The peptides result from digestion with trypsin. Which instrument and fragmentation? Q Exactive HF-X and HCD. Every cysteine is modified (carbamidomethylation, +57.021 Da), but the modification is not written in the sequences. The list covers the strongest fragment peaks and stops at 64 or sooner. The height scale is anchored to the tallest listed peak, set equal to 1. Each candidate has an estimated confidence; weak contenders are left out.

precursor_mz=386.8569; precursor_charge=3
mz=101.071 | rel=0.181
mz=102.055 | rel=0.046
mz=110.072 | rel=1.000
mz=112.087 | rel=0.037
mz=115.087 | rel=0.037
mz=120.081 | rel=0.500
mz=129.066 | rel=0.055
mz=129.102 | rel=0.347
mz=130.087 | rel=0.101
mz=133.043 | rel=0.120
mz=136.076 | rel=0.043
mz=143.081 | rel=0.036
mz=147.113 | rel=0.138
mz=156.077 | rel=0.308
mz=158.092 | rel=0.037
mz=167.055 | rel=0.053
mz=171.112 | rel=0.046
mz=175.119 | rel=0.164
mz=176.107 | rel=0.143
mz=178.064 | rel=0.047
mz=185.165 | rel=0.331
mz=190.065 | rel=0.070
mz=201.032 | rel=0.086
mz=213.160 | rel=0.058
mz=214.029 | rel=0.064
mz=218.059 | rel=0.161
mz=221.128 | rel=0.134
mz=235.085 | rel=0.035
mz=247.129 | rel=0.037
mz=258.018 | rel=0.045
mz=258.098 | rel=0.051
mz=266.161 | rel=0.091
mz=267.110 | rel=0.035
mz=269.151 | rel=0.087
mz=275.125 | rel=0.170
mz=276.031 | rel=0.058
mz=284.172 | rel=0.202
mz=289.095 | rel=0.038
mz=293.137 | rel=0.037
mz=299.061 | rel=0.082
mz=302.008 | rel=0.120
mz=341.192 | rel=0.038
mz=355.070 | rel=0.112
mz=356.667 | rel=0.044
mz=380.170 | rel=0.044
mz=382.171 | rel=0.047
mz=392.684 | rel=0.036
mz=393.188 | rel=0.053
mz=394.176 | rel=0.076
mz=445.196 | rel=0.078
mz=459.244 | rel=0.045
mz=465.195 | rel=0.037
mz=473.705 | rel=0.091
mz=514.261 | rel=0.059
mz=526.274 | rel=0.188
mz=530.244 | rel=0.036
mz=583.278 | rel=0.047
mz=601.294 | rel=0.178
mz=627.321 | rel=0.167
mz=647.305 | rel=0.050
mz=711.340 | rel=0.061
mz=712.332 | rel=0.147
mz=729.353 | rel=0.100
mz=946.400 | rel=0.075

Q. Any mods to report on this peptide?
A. Nope.

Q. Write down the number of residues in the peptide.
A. The peptide is 10 residues long.

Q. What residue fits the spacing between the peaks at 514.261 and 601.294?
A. The gap is 87.033, which matches serine (S), residue mass 87.032.

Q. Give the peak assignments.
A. y1 = 147.113 | y2 = 284.172 | y4 = 514.261 | y5 = 601.294 | y6 = 729.353 | y7²⁺ = 445.196 | y8 = 946.400 | y8²⁺ = 473.705 | y9²⁺ = 530.244 | b2 = 213.160 | y1-H2O = 129.102 | y1-NH3 = 130.087 | y2-H2O = 266.161 | y5-H2O = 583.278 | y6-H2O = 711.340 | y6-NH3 = 712.332 | y6-NH3²⁺ = 356.667 | y8-NH3²⁺ = 465.195 | a2 = 185.165 | imm. Q = 101.071 | imm. E = 102.055 | imm. H = 110.072 | imm. C(cam) = 133.043

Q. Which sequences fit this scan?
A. VLGCQSTEHK (prob. 99%)

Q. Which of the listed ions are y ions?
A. y1, y2, y4, y5, y6, y7, y8 and y9.

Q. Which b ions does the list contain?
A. b2.